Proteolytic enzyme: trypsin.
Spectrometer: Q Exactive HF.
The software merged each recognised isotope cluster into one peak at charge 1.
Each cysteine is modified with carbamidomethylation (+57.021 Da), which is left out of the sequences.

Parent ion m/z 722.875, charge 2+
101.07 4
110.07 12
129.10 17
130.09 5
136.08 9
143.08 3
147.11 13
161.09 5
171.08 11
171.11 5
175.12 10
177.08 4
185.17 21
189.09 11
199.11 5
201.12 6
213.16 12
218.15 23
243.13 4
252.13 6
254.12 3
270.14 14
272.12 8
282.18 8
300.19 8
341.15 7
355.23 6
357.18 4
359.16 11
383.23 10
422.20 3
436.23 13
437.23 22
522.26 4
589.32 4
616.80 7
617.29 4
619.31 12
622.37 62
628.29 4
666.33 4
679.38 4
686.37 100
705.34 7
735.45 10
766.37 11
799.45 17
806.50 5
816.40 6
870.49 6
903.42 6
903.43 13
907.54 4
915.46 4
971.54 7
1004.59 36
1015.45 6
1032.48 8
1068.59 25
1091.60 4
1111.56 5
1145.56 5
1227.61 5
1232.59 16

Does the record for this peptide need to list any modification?
No, nothing to report.

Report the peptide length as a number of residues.
Residue count: 14.

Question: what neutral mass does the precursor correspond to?
Neutral mass: 1443.735 Da; formula: (m/z − 1.00728) × 2.

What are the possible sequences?
1) IVSLEHFGASADAK (confidence 99%)

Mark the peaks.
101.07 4 unassigned
110.07 12 H immonium
129.10 17 y1-H2O
130.09 5 y1-NH3
136.08 9 unassigned
143.08 3 unassigned
147.11 13 y1
161.09 5 unassigned
171.08 11 unassigned
171.11 5 unassigned
175.12 10 unassigned
177.08 4 unassigned
185.17 21 a2
189.09 11 unassigned
199.11 5 unassigned
201.12 6 y2-NH3
213.16 12 b2
218.15 23 y2
243.13 4 unassigned
252.13 6 unassigned
254.12 3 unassigned
270.14 14 unassigned
272.12 8 unassigned
282.18 8 b3-H2O
300.19 8 b3
341.15 7 unassigned
355.23 6 unassigned
357.18 4 unassigned
359.16 11 unassigned
383.23 10 unassigned
422.20 3 unassigned
436.23 13 unassigned
437.23 22 unassigned
522.26 4 unassigned
589.32 4 unassigned
616.80 7 y12 2+
617.29 4 unassigned
619.31 12 y7
622.37 62 unassigned
628.29 4 unassigned
666.33 4 y13 2+
679.38 4 b6
686.37 100 unassigned
705.34 7 unassigned
735.45 10 unassigned
766.37 11 y8
799.45 17 unassigned
806.50 5 unassigned
816.40 6 unassigned
870.49 6 unassigned
903.42 6 unassigned
903.43 13 y9
907.54 4 unassigned
915.46 4 unassigned
971.54 7 unassigned
1004.59 36 unassigned
1015.45 6 y10-NH3
1032.48 8 y10
1068.59 25 unassigned
1091.60 4 unassigned
1111.56 5 unassigned
1145.56 5 y11
1227.61 5 b12
1232.59 16 y12

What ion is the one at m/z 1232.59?
The signal at m/z 1232.59 corresponds to y12, namely the last 12 residues (SLEHFGASADAK), charge 1+.